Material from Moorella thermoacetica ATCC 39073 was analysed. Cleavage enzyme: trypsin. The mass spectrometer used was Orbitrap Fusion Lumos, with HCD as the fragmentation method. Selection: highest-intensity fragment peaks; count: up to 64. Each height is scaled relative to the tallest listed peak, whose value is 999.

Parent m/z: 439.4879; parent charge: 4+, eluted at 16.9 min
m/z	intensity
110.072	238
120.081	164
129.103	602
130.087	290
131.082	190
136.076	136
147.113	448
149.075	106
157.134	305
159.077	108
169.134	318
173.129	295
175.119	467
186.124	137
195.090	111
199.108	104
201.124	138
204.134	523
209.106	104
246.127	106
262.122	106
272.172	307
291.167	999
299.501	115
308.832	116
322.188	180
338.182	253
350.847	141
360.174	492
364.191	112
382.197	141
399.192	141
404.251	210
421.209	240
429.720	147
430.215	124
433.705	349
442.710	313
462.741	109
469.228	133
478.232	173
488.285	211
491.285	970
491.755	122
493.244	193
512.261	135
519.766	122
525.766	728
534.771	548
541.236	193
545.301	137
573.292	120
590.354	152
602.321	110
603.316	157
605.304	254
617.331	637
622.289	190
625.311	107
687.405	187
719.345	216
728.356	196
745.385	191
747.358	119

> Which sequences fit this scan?
LAHGGHLTHGSPVSLSGK (0.99)

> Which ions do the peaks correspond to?
110.072  immonium H
129.103  y1-H2O
130.087  y1-NH3
147.113  y1
157.134  a2
186.124  y2-H2O
204.134  y2
291.167  y3
308.832  b9+++
322.188  b3
404.251  y4
462.741  b9++
491.285  y5
525.766  b11-H2O++
534.771  b11++
573.292  b6
590.354  y6
687.405  y7

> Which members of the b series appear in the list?
b3, b6, b9 and b11.